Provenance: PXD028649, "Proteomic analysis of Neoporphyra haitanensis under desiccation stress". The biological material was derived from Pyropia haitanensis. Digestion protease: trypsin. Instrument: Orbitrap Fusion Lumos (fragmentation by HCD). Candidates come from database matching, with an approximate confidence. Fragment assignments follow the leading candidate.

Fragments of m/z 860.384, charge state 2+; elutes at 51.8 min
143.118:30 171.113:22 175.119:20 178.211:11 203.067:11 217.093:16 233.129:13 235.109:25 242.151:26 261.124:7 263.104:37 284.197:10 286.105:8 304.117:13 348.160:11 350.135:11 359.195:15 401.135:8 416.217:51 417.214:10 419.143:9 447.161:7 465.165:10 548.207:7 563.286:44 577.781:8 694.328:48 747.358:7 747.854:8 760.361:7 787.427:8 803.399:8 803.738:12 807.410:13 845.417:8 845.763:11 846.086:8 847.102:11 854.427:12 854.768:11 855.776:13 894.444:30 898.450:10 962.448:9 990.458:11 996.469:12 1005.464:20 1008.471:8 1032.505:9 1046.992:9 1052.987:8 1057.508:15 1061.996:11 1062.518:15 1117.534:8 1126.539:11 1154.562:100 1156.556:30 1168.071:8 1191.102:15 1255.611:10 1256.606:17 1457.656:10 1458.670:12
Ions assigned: y3 +PDK at 359.20 | y4 +G at 416.22 | y5 +F at 563.29 | y6 +M at 694.33 | y7 +I at 807.41 | y8 +S at 894.44 | y9 +Y at 1057.51 | y10 +P at 1154.56 | y10++ at 577.78 | y11 +T at 1255.61 | b2 +FD at 263.10 | b3 +S at 350.14 | b4 +D at 465.17 | b5-H2O at 548.21 | a2 at 235.11 | int(DS) at 203.07 | int(PY-CO) at 233.13 | int(PY) at 261.12 | int(SDT-H2O) at 286.11 | int(SDT) at 304.12 | int(PYS) at 348.16 | int(DSDT) at 419.14
Shortlist:
1) FDSDTPYSIMFGPDK, 99%
Molecular formula: C78H110N16O26S
Bonds covered: 11 of 14
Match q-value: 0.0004
Protein match: Uncharacterized protein (I4F81_000294, A0ACC3BIS3)
Neutral mass: 1718.753 Da
Stretches of unproven order: F1-D2, P13-K15